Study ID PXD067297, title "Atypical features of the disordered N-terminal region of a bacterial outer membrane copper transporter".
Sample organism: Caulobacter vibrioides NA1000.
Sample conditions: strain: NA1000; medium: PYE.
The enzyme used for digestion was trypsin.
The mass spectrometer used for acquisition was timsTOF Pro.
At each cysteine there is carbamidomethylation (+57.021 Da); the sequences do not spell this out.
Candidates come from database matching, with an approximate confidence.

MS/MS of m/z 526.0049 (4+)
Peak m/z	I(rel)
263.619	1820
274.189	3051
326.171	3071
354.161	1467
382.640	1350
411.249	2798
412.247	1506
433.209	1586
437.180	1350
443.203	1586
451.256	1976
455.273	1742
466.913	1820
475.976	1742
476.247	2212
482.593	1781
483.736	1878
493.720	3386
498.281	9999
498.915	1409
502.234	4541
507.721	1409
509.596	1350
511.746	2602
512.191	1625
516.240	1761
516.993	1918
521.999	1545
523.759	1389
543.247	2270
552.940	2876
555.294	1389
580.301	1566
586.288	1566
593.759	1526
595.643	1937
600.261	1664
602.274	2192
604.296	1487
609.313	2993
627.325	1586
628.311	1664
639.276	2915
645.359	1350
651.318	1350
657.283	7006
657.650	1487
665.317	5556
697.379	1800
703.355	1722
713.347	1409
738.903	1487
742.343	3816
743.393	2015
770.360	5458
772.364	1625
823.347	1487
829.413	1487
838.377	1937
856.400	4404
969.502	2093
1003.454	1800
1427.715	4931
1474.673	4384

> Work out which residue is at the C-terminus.
Arginine [R].

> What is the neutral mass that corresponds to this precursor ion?
Taking the proton mass 1.00728 off the m/z and then multiplying by 4 gives 2099.990 Da.

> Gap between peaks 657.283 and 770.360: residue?
It works out to 113.077, which fits leucine or isoleucine (L/I) (residue mass 113.084).

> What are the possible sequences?
  GGSDKPDLKAEFNDESHVR, probability 99%

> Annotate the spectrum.
498.281 → y4
657.283 → b7
770.360 → b8
1427.715 → y12-NH3
502.234 → y8 2+
856.400 → y7
1474.673 → b14
742.343 → y6
493.720 → y8-NH3 2+
326.171 → internal PDL
274.189 → y2
609.313 → y5-H2O
639.276 → b7-H2O
552.940 → y14 3+
411.249 → y3
511.746 → y18 4+
476.247 → b10-H2O 2+
602.274 → y10 2+
969.502 → b10
595.643 → y15 3+
838.377 → y7-H2O
1003.454 → y8
627.325 → y5
593.759 → y10-NH3 2+